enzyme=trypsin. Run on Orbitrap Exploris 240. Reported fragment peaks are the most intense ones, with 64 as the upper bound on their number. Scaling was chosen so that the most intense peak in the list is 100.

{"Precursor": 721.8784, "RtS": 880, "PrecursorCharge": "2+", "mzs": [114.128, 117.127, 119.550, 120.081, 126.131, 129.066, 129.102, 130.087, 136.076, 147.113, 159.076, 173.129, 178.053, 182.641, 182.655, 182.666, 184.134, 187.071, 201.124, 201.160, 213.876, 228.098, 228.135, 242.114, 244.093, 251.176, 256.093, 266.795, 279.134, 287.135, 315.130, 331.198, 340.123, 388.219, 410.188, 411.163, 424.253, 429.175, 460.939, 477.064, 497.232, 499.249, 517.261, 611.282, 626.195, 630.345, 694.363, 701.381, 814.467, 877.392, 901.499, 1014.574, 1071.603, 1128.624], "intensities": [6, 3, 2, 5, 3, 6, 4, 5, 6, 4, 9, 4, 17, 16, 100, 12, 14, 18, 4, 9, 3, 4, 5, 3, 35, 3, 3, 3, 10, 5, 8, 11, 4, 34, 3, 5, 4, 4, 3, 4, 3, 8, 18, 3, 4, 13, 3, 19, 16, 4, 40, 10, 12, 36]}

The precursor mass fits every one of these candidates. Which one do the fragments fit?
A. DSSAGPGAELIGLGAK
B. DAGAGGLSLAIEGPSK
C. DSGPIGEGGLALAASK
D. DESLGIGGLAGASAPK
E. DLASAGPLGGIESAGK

Option: B; peptide: DAGAGGLSLAIEGPSK. Count the b and y ions that match: 1 for A, 15 for B, 1 for C, 1 for D and 1 for E.

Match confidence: 99%
Labelled peaks: 129.066 int(AG), 129.102 y1-18, 130.087 y1-17, 147.113 y1, 159.076 a2, 173.129 int(LS-28), 187.071 b2, 201.124 int(LS), 228.135 int(GGL), 242.114 int(GPS), 244.093 b3, 287.135 a4, 315.130 b4, 331.198 y3, 388.219 y4, 411.163 b6-18, 429.175 b6, 499.249 y5-18, 517.261 y5, 611.282 b8-18, 630.345 y6, 701.381 y7, 814.467 y8, 901.499 y9, 1014.574 y10, 1071.603 y11, 1128.624 y12